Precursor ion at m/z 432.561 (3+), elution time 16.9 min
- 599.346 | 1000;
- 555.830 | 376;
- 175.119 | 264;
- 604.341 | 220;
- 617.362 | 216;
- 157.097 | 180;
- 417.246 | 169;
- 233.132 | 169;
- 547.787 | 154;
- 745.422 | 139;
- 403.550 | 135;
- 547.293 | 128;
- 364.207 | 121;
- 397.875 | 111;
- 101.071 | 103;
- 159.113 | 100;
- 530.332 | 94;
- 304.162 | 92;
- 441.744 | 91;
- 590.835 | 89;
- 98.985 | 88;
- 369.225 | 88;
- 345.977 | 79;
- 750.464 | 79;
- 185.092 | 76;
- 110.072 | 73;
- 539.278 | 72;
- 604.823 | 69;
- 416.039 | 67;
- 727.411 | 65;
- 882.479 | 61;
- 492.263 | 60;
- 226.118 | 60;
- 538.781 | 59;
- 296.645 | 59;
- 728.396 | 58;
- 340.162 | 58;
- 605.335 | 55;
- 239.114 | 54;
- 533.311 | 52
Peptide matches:
1. SPQTHQSLIER (prob. 0.99)
Modified residues: none | Calculated mass: 1294.6630 Da | Share of listed intensity explained: 67% | Bond coverage: 10 of 10 | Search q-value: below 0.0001 | Protein match: DUF4287 domain-containing protein (FRAAL6224, Q0RCH7) | Observed mass: 1294.661 Da
Annotated peaks:
- 599.346 | 1000 y5-18;
- 555.830 | 376 ?;
- 175.119 | 264 y1;
- 604.341 | 220 ?;
- 617.362 | 216 y5;
- 157.097 | 180 a2;
- 417.246 | 169 y3;
- 233.132 | 169 ?;
- 547.787 | 154 y9-17^2+;
- 745.422 | 139 y6;
- 403.550 | 135 y10^3+;
- 547.293 | 128 y9-18^2+;
- 364.207 | 121 y6-18^2+;
- 397.875 | 111 ?;
- 101.071 | 103 immonium Q;
- 159.113 | 100 ?;
- 530.332 | 94 y4;
- 304.162 | 92 y2;
- 441.744 | 91 y7^2+;
- 590.835 | 89 ?;
- 98.985 | 88 ?;
- 369.225 | 88 ?;
- 345.977 | 79 ?;
- 750.464 | 79 ?;
- 185.092 | 76 b2;
- 110.072 | 73 immonium H;
- 539.278 | 72 ?;
- 604.823 | 69 y10^2+;
- 416.039 | 67 ?;
- 727.411 | 65 y6-18;
- 882.479 | 61 y7;
- 492.263 | 60 y8^2+;
- 226.118 | 60 int. PQ;
- 538.781 | 59 ?;
- 296.645 | 59 ?;
- 728.396 | 58 y6-17;
- 340.162 | 58 b6^2+;
- 605.335 | 55 ?;
- 239.114 | 54 int. TH;
- 533.311 | 52 ?

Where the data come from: The sample is from Frankia alni ACN14a. The sample: strain: ACN14a. Proteins were subjected to digestion with trypsin. The data come from Q Exactive.